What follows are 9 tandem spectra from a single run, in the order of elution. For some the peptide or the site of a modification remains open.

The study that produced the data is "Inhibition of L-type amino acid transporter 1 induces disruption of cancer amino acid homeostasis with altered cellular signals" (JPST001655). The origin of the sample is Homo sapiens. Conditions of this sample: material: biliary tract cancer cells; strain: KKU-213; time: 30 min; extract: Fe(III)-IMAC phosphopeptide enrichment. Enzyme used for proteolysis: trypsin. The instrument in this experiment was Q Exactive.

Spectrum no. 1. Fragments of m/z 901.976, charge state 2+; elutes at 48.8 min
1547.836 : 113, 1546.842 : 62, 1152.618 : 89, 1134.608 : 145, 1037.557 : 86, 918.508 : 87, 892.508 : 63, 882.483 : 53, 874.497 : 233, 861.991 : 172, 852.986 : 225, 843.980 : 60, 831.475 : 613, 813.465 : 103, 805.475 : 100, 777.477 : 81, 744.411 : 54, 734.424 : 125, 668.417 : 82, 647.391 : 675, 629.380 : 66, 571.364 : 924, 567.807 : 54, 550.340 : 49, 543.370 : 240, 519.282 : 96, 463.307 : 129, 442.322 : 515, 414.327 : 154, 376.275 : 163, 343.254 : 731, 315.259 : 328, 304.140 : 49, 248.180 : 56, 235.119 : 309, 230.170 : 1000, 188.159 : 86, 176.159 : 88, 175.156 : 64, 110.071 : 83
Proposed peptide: [TMT6plex]-LVEPHS[Phospho]PSPSSK[TMT6plex]
Confidence in the match: very high, 98%
Calculated mass: 1801.9381 Da
Intensity explained: 87%
Bonds covered: 11 of 11
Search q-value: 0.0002
From protein: Zinc finger protein 609 (ZNF609, O15014)
Marked peaks:
110.071  Imm-H
230.170  cleaved tag
235.119  int(PH)
315.259  a1+
343.254  b1+
376.275  y1+
414.327  a2+
442.322  b2+
463.307  y2+
519.282  y8-H3PO4++
543.370  a3+
550.340  y3+
567.807  y9-H3PO4++
571.364  b3+
629.380  y4-H2O+
647.391  y4+
668.417  b4+
734.424  y5+
777.477  a5+
805.475  b5+
813.465  y6-H2O+
831.475  y6+
852.986  precursor-H3PO4++
874.497  b6-H3PO4+
1037.557  y8-H3PO4+
1134.608  y9-H3PO4+

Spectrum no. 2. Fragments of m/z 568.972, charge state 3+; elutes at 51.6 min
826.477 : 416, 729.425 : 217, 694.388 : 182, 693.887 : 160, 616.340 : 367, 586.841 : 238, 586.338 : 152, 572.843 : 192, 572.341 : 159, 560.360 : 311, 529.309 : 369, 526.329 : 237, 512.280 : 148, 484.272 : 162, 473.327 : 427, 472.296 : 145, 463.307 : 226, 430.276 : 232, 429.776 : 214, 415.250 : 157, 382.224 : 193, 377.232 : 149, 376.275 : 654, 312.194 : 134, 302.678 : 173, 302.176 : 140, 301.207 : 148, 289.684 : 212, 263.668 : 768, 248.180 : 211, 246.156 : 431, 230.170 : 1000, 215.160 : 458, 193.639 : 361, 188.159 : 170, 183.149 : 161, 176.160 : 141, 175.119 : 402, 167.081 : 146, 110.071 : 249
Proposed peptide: [TMT6plex]-RAS[Phospho]PGTPLSPGSLR
Confidence in the match: very high, 99%
Calculated mass: 1703.8923 Da
Intensity explained: 40%
Bonds covered: 6 of 13
From protein: Solute carrier organic anion transporter family member 4A1 (SLCO4A1, Q96BD0)
Marked peaks:
175.119  y1+
193.639  b1++
230.170  cleaved tag
263.668  b3-H3PO4++
312.194  b4-H3PO4++
512.280  y5-NH3+
526.329  b3-H3PO4+
529.309  y5+
616.340  y6+
729.425  y7+
826.477  y8+

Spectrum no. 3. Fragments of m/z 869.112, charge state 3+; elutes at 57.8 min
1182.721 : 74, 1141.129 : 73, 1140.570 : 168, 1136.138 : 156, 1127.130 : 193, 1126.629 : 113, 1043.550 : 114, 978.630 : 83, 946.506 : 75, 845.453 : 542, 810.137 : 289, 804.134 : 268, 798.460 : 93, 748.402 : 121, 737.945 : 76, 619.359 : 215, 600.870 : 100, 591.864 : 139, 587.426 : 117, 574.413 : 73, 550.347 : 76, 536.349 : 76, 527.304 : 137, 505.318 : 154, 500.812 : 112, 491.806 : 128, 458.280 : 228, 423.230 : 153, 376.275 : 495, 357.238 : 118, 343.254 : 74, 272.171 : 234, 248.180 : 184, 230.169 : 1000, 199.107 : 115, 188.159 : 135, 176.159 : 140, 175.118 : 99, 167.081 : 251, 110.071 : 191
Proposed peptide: [TMT6plex]-K[TMT6plex]GS[Phospho]LSSVTPS[Phospho]PTPENEK[TMT6plex]
Confidence in the match: moderate, 80%
Competing matches: [TMT6plex]-K[TMT6plex]GSLSS[Phospho]VTPS[Phospho]PTPENEK[TMT6plex] [very low, 5%]; [TMT6plex]-K[TMT6plex]GS[Phospho]LSSVT[Phospho]PSPTPENEK[TMT6plex] [very low, 5%]; [TMT6plex]-K[TMT6plex]GSLS[Phospho]SVTPS[Phospho]PTPENEK[TMT6plex] [very low, 5%]
From protein: Amyloid beta precursor protein binding family B member 2 (APBB2, Q92870)
Marked peaks (top candidate):
230.169  cleaved tag
357.238  b3-H3PO4++
376.275  y1+
423.230  y5++
500.812  b6-H3PO4++
505.318  y2+
550.347  b7-H3PO4++
587.426  b1+
600.870  b8-H3PO4++
619.359  y3+
748.402  y4+
845.453  y5+
946.506  y6+
1043.550  y7+

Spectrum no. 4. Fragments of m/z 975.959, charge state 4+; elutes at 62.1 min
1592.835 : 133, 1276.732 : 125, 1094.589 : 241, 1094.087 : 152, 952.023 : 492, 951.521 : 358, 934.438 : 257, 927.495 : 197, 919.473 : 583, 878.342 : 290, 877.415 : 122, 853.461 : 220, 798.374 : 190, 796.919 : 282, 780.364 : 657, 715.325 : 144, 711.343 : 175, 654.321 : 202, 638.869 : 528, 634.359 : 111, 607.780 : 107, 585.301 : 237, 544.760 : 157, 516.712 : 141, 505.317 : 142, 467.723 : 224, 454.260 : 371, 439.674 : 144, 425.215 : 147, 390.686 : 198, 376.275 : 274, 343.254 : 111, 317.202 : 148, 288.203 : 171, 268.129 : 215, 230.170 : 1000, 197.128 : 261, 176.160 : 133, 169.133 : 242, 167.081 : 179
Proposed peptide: [TMT6plex]-SHMS[Phospho]GS[Phospho]PGPGGSNTAPSTPVIGGSDK[TMT6plex]PGMEEK[TMT6plex]
Confidence in the match: high, 90%
Calculated mass: 3899.8081 Da
Intensity explained: 68%
Bonds covered: 12 of 31
From protein: Extended synaptotagmin-2 (ESYT2, A0FGR8)
Marked peaks:
169.133  int(PV-CO)
197.128  int(PV)
230.170  cleaved tag
317.202  b1+
376.275  y1+
439.674  b6-H3PO4++
454.260  b2+
505.317  y2+
516.712  b8-H3PO4++
585.301  b3+
634.359  y3+
638.869  y7++
654.321  b4-H3PO4+
711.343  b5-H3PO4+
796.919  y11++
853.461  y12++
878.342  b6-H3PO4+
919.473  y6+
951.521  y14++
952.023  y14++ isotope
1094.087  y17++
1094.589  y17++ isotope
1276.732  y7+
1592.835  y11+

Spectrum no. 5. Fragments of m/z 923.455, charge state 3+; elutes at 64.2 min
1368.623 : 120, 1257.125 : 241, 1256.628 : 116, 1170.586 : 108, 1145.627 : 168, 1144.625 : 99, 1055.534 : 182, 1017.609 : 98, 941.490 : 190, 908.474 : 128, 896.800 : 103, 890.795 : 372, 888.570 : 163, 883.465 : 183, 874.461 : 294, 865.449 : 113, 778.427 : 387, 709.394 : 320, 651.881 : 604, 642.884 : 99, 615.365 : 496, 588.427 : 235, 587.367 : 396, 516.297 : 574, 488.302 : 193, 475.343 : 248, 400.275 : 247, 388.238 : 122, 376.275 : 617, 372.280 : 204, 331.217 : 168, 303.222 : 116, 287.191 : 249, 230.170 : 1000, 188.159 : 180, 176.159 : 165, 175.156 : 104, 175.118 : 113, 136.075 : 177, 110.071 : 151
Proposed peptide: [TMT6plex]-TGQVYYNT[Phospho]DDEREGGSVLVK[TMT6plex]
Confidence in the match: very high, 99%
Calculated mass: 2767.3472 Da
Intensity explained: 71%
Bonds covered: 14 of 19
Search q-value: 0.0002
From protein: Grainyhead-like protein 2 homolog (GRHL2, Q6ISB3)
Marked peaks:
136.075  Imm-Y
230.170  cleaved tag
303.222  a1+
331.217  b1+
376.275  y1+
388.238  b2+
475.343  y2+
488.302  a3+
516.297  b3+
587.367  a4+
588.427  y3+
615.365  b4+
651.881  y10++
709.394  y11++
778.427  b5+
865.449  y14-H3PO4++
888.570  y7+
890.795  precursor-H3PO4+++
941.490  b6+
1017.609  y8+
1055.534  b7+
1170.586  y19-H3PO4++
1368.623  b10-H3PO4+

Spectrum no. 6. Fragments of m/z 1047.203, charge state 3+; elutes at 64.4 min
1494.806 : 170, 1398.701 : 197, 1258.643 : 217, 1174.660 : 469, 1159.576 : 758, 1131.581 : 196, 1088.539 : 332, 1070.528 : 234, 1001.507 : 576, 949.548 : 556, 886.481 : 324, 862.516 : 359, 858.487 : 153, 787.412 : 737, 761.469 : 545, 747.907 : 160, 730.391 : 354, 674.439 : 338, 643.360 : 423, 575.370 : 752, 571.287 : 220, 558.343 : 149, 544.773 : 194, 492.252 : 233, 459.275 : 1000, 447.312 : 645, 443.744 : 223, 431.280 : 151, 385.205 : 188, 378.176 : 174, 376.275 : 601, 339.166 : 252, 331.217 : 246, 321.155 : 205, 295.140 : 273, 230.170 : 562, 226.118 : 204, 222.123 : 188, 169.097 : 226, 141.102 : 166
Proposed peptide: [TMT6plex]-TQPSSGVDSAVGTLPATS[Phospho]PQSTSVQAK[TMT6plex]
Confidence in the match: moderate, 70%
Competing matches: [TMT6plex]-TQPSSGVDSAVGT[Phospho]LPATSPQSTSVQAK[TMT6plex] [very low, 20%]; [TMT6plex]-TQPSSGVDSAVGTLPAT[Phospho]SPQSTSVQAK[TMT6plex] [very low, 10%]
From protein: Treacle protein (TCOF1, Q13428)
Marked peaks (top candidate):
141.102  int(PA-CO)
169.097  int(PA)
226.118  int(QP)
230.170  cleaved tag
331.217  b1+
376.275  y1+
431.280  a2+
447.312  y2+
459.275  b2+
558.343  y3-NH3+
575.370  y3+
643.360  b4+
674.439  y4+
730.391  b5+
761.469  y5+
787.412  b6+
858.487  a7+
862.516  y6+
886.481  b7+
949.548  y7+
1001.507  b8+
1070.528  b9-H2O+
1088.539  b9+
1131.581  a10+
1159.576  b10+
1174.660  y9+
1258.643  b11+
1398.701  b13-H2O+

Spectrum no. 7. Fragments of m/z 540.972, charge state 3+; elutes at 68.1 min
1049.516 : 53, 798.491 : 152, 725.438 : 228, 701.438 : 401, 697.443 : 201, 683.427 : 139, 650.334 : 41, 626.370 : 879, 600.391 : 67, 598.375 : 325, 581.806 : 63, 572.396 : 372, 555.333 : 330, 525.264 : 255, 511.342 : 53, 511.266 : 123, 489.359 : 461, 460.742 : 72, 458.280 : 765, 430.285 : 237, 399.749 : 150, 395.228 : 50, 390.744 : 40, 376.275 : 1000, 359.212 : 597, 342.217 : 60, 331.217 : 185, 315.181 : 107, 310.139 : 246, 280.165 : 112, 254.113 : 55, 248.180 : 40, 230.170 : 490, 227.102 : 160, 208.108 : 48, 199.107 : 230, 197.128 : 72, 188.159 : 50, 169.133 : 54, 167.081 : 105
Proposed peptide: [TMT6plex]-EVPAVPET[Phospho]LK[TMT6plex]
Confidence in the match: very high, 99%
Calculated mass: 1619.8941 Da
Intensity explained: 80%
Bonds covered: 7 of 9
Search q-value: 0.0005
From protein: Large ribosomal subunit protein uL30 (RPL7, P18124)
Marked peaks:
169.133  int(VP-CO)
197.128  int(VP)
199.107  int(PE-CO)
227.102  int(PE)
230.170  cleaved tag
331.217  a1+
359.212  b1+
376.275  y1+
399.749  y5-H3PO4++
430.285  a2+
458.280  b2+
489.359  y2+
555.333  b3+
572.396  y3-H3PO4+
598.375  a4+
626.370  b4+
697.443  a5+
701.438  y4-H3PO4+
725.438  b5+
798.491  y5-H3PO4+

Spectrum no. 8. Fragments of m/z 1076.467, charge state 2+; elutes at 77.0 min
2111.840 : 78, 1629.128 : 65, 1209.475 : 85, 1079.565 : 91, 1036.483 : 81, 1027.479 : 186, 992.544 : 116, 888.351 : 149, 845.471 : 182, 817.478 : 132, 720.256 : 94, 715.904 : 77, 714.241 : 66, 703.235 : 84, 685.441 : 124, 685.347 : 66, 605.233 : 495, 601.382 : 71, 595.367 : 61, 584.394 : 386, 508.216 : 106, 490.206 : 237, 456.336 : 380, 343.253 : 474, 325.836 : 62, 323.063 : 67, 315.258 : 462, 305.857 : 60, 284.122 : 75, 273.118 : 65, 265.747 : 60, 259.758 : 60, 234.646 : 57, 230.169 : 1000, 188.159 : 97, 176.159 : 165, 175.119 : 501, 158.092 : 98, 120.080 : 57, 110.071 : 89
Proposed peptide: [TMT6plex]-LLQTC[Carbamidomethyl]FSSPADDS[Phospho]MDR
Confidence in the match: very high, 99%
Calculated mass: 2150.9217 Da
Intensity explained: 79%
Bonds covered: 8 of 15
From protein: Hsp70-binding protein 1 (HSPBP1, Q9NZL4)
Marked peaks:
120.080  Imm-F
158.092  y1-NH3+
175.119  y1+
230.169  cleaved tag
273.118  y2-NH3+
284.122  int(PAD)
315.258  a1+
343.253  b1+
456.336  b2+
490.206  y4-H3PO4+
584.394  b3+
605.233  y5-H3PO4+
685.441  b4+
720.256  y6-H3PO4+
817.478  a5+
845.471  b5+
888.351  y8-H3PO4+
992.544  b6+
1027.479  precursor-H3PO4++
1079.565  b7+
1209.475  y11-H3PO4+

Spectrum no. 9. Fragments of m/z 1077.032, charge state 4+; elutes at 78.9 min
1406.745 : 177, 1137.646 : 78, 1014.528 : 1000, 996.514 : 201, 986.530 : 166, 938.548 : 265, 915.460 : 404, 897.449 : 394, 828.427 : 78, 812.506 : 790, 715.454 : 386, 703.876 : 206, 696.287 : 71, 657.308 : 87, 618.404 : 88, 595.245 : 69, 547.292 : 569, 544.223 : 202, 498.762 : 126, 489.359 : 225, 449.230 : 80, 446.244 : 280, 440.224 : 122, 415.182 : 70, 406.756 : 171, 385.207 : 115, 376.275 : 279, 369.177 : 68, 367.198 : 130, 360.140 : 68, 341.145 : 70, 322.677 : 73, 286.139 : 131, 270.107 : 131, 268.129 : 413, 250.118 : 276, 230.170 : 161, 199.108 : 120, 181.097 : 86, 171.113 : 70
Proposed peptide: [TMT6plex]-TDTPPSSVPTSVISTPSTEEIQSETPGDAQGS[Phospho]PPELK[TMT6plex]
Confidence in the match: high, 90%
Calculated mass: 4304.0878 Da
Intensity explained: 89%
Bonds covered: 10 of 36
From protein: Chromatin assembly factor 1 subunit B (CHAF1B, Q13112)
Marked peaks:
171.113  int(TP-CO)
181.097  int(TP-H2O)
199.108  int(TP)
230.170  cleaved tag
268.129  int(PTS-H2O)
270.107  int(PGD)
286.139  int(PTS)
341.145  int(PGDA)
360.140  int(TEE)
369.177  int(PPSS)
376.275  y1+
385.207  int(SVPT)
406.756  y5++
415.182  int(PSTE)
446.244  b2+
489.359  y2+
544.223  int(PSTEE)
547.292  b3+
618.404  y3+
657.308  int(PSTEEI)
703.876  y12-H3PO4++
715.454  y4+
812.506  y5+
828.427  b6+
897.449  b7-H2O+
915.460  b7+
938.548  y7-H3PO4+
986.530  a8+
996.514  b8-H2O+
1014.528  b8+
1137.646  y9-H3PO4+
1406.745  y12-H3PO4+